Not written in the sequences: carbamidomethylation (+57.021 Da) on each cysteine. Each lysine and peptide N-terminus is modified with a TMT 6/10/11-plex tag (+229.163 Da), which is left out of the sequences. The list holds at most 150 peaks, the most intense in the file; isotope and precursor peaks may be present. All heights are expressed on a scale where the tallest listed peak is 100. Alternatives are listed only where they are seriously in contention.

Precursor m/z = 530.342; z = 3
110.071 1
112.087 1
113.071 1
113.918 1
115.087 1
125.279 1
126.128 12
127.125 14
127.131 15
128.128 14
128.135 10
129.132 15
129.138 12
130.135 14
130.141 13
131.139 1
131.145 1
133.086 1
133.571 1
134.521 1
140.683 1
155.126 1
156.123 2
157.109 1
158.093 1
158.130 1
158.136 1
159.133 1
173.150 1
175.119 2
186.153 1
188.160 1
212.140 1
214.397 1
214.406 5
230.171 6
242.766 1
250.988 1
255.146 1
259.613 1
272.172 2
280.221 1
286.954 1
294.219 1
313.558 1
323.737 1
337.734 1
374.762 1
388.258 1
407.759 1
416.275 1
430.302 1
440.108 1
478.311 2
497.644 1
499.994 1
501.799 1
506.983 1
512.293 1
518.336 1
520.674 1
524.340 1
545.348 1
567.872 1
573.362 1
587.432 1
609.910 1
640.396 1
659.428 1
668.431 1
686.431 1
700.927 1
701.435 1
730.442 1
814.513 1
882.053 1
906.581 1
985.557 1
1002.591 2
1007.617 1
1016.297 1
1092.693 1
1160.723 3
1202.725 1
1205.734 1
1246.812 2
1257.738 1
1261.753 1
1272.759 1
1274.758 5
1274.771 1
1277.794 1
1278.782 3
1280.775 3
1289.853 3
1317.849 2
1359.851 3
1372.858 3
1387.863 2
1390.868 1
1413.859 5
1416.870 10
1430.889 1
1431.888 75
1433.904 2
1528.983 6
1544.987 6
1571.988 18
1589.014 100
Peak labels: 1589.01 precursor | 127.13 reporter | 129.13 reporter | 128.13 reporter | 130.14 reporter | 127.13 reporter | 130.14 reporter | 126.13 reporter | 129.14 reporter | 128.14 reporter | 230.17 cleaved tag | 1289.85 a7 | 175.12 y1 | 1317.85 b7 | 1002.59 y8 | 272.17 y2 | 1246.81 b6 | 255.15 y2-NH3 | 337.73 b2 2+ | 294.22 b1 2+ | 131.14 reporter | 659.43 b7 2+ | 524.34 precursor-H2O 3+ | 388.26 b3 2+ | 407.76 y6 2+ | 112.09 immonium R-NH3 | 158.09 y1-NH3 | 131.15 reporter | 501.80 y8 2+ | 814.51 y6 | 587.43 b1 | 985.56 y8-NH3 | 157.11 y1-H2O
Potential peptides: {"KSTGGKAPR": "90%"}
Mods: only the fixed ones
Monoisotopic mass: 1588.0029 Da
Matched intensity: 58%
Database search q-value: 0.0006
Precursor neutral mass: 1588.004 Da
Stretches of unproven order: G4-K6

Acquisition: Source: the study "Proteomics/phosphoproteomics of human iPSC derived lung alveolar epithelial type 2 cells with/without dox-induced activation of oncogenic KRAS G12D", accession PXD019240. This one is from Homo sapiens. Conditions of this sample: strain: iPSC line with NKX2-1 GFP and SFTPC tdTomato reporters; material: iPSC-derived alveolar epithelial type 2 cells; genotype: doxycycline-inducible KRAS G12D in AAVS1; extract: whole proteome; tmt mix: doxycycline vs vehicle. Proteolysis: trypsin. The measurements were made on Q Exactive HF-X. Processing: isotope clusters collapsed and converted to charge 1; other peaks left as measured.